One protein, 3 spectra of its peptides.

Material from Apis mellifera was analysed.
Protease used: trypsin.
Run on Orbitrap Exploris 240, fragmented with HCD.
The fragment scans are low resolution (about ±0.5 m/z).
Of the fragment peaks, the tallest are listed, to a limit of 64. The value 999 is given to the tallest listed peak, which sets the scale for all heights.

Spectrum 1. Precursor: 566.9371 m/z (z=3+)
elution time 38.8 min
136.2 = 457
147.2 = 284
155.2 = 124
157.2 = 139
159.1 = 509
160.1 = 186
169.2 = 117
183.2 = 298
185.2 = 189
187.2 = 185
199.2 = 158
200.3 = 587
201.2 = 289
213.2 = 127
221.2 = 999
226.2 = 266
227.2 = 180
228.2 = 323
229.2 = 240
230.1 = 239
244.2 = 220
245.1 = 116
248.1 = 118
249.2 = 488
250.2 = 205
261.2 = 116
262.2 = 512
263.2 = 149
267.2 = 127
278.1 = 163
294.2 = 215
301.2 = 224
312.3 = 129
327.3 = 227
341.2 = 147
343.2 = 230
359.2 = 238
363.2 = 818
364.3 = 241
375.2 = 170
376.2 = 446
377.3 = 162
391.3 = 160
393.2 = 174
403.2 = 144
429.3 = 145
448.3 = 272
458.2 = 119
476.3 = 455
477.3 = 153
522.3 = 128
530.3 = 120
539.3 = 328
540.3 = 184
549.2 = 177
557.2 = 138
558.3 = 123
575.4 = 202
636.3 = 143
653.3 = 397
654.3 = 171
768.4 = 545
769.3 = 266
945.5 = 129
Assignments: a(2) 221.2; b(3) 363.2; y(6) 768.4; y(2) 262.2; b(2) 249.2; imm Y 136.2; b(4) 476.3; y(3) 376.2; y(5) 653.3; y(4) 539.3; y(1) 147.2; a(4) 448.3; y(6) isotope 769.3; b(3) isotope 364.3; y(3)-NH3 359.2; y(5)++ 327.3; y(2)-H2O 244.2; b(5) 575.4; y(5) isotope 654.3; y(3) isotope 377.3; b(4) isotope 477.3; y(5)-NH3 636.3; y(4)-NH3 522.3
First choice: TFNLVENLDNYNDK
P(correct): 0.99
Could also be: none in contention

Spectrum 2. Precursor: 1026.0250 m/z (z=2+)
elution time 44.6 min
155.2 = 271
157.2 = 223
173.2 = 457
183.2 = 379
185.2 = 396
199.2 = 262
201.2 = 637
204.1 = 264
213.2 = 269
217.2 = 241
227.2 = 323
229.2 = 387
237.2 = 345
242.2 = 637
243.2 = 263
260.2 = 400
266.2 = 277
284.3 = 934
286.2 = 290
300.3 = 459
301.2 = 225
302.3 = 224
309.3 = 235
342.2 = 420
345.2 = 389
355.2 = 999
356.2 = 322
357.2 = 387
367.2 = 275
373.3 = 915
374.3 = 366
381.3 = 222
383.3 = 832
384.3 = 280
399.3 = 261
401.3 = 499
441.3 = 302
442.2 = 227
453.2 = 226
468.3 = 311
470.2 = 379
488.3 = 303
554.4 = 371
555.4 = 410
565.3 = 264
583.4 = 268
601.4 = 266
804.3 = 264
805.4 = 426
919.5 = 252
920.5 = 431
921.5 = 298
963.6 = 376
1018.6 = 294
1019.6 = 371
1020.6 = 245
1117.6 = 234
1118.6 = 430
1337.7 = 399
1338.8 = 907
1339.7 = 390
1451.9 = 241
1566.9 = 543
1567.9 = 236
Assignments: b(4)-H2O 355.2; b(3)-H2O 284.3; b(4) 373.3; y(3) 383.3; b(2) 201.2; a(2) 173.2; y(12) 1337.7; b(2)-H2O 183.2; y(5) 554.4; b(4)-H2O isotope 356.2; b(5)-H2O 468.3; y(9) 1018.6; y(3) isotope 384.3; b(6)-H2O 583.4; b(6) 601.4; y(7) 804.3; y(8) 919.5; y(10) 1117.6
First choice: ISTAIDLGYVVDSYGNHVK
P(correct): 0.99
Could also be: none in contention

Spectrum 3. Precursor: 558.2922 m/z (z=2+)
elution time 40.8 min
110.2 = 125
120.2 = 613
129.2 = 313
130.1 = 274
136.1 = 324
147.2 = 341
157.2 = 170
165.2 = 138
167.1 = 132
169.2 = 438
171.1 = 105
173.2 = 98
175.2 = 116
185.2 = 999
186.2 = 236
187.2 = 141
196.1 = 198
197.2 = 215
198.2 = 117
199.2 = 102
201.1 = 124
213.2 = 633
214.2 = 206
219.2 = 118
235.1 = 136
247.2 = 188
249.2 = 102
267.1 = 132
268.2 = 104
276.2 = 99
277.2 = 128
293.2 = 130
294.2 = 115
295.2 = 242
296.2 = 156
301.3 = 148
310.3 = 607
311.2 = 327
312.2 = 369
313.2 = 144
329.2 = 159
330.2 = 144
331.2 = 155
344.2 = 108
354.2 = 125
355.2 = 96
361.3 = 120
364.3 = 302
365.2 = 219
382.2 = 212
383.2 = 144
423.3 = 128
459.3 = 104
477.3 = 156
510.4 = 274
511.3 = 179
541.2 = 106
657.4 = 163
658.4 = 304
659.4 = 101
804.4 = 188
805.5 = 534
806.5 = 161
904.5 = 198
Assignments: a(2) 185.2; b(2) 213.2; imm F 120.2; y(2) 310.3; b(3) 312.2; y(1) 147.2; imm Y 136.1; y(1)-H2O 129.2; y(4) 510.4; y(6) 804.4; y(5) 657.4; y(5)++ 329.2; y(2)-NH3 293.2; y(3) 423.3; b(4) 459.3
First choice: DPVFFSIYK
P(correct): 0.99
Could also be: none in contention

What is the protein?
Hexamerin 70b (Hex70b, Q6J4Q1).

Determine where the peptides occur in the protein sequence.
TFNLVENLDNYNDK (61-74), ISTAIDLGYVVDSYGNHVK (333-351), DPVFFSIYK (414-422).

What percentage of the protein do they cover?
The sequence coverage is 42 of 683 residues, equal to 6%.